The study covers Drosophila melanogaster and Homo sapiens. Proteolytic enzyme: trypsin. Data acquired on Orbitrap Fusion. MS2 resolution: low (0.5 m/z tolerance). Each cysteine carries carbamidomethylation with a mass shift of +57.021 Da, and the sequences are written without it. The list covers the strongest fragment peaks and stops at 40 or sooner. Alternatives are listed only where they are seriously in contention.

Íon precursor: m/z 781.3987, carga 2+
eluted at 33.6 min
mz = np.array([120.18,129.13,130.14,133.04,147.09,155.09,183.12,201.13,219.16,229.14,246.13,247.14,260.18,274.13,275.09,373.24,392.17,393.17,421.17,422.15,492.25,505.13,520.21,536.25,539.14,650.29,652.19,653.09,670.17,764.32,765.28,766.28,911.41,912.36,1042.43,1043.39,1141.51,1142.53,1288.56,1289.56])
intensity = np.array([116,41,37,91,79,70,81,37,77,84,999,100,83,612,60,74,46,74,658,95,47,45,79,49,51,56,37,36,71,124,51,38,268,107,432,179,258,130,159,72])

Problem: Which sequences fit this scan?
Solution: {"CLFVMFNNYIIK": "99%"}

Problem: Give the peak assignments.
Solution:
a2 246.13
b3 421.17
b2 274.13
y8 1042.43
y7 911.41
y9 1141.51
y8 isotope 1043.39
y10 1288.56
y9 isotope 1142.53
y6 764.32
imm. F 120.18
b3 isotope 422.15
a1 133.04
y2 260.18
y1 147.09
b4 520.21
y3 373.24
a3 393.17
y10 isotope 1289.56
y5 650.29
y6 isotope 765.28
y4 536.25
a4 492.25
y1-H2O 129.13